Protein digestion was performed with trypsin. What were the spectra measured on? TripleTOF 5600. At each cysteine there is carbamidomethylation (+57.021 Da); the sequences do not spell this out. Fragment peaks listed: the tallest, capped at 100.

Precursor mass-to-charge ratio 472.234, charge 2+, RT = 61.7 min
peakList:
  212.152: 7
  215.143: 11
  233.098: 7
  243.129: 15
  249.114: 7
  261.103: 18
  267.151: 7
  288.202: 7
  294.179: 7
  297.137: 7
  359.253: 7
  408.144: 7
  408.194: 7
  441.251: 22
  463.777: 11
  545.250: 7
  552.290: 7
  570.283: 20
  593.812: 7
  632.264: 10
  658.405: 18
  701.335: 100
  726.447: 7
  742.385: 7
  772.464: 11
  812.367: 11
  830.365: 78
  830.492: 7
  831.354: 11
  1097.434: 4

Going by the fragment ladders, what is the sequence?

The precursor's neutral mass is 942.453 Da, given m/z 472.234 and charge 2+.

Here is the y series, read from the C-terminus and starting from water plus a proton (19.018):
y2 294.179: +275.161 = a gap, perhaps F + K
y3 441.251: +147.072 = F
y4 570.283: +129.032 = E
y5 701.335: +131.052 = M
y6 830.365: +129.030 = E
From the last y ion up to MH+: 113.10 = L/I

These steps get as far as LEMEF{275.161}, leaving the gaps open. Leu and Ile weigh the same, so both are written L.

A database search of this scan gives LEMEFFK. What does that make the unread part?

275.161: FK, 275.163 by calculation
The whole peptide comes to 942.452 Da, against 942.453 measured.

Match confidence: 99%
Ion assignments: a2 at 215.143, b2 at 243.129, y2 at 294.179, y3 at 441.251, y4-H2O at 552.290, y4 at 570.283, b5-H2O at 632.264, y5 at 701.335, y6-H2O at 812.367, y6 at 830.365